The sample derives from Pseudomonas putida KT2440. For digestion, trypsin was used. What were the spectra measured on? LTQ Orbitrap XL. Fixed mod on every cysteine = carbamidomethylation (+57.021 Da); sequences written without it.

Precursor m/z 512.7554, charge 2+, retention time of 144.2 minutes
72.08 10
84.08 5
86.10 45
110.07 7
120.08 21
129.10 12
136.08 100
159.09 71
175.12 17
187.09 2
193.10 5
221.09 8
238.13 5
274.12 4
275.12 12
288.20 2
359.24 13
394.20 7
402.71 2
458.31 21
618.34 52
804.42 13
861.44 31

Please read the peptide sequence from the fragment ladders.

The neutral mass of the precursor (m/z 512.7554, 2+) is 1023.496 Da.

y series, C-terminal residue first, counted from water plus a proton (19.018):
y1 175.12: +156.10 = R
y2 288.20: +113.08 = L/I
y3 359.24: +71.04 = A
y4 458.31: +99.07 = V
y5 618.34: +160.03 = C(+57.02)
y6 804.42: +186.08 = W
y7 861.44: +57.02 = G
Intact peptide (MH+) less the final y ion: 163.06 = Y

This spectrum was matched to YGWCVAIR, which has a computed mass of 1023.496 Da. Caveat: nothing in these steps tells L from I.

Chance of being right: 99%
Identified fragments: {"175.12": "y1", "288.20": "y2", "359.24": "y3", "458.31": "y4", "618.34": "y5", "804.42": "y6", "402.71": "y6 2+", "861.44": "y7", "221.09": "b2", "394.20": "y6-NH3 2+", "193.10": "a2", "72.08": "V immonium", "86.10": "L/I immonium", "136.08": "Y immonium", "159.09": "W immonium"}